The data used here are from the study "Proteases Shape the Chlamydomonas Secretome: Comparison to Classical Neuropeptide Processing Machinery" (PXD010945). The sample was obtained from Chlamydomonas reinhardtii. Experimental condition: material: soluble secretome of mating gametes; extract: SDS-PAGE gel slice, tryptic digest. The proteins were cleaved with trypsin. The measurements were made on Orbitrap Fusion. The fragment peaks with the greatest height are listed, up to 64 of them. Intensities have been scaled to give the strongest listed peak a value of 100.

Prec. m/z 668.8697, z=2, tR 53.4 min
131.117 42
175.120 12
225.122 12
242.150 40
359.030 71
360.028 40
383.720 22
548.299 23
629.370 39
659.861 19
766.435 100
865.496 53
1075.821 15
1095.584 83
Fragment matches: [(175.120, "y1"), (225.122, "b2-NH3"), (242.150, "b2"), (383.720, "y6(2+)"), (548.299, "y9(2+)"), (629.370, "y5"), (659.861, "p-H2O(2+)"), (766.435, "y6"), (865.496, "y7"), (1095.584, "y9")]
Sequence: LQTEVHQVNIR
Posterior probability: 99%
Competing matches: none close
Modified residues: none; Formula: C57H97N19O18; Precursor error: -0.8 ppm; Intensity explained: 71%; Bond coverage: 5 of 10; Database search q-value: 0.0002; Precursor neutral mass: 1335.725 Da; Stretches of unproven order: L1-Q2, T3-E4, Q7-I10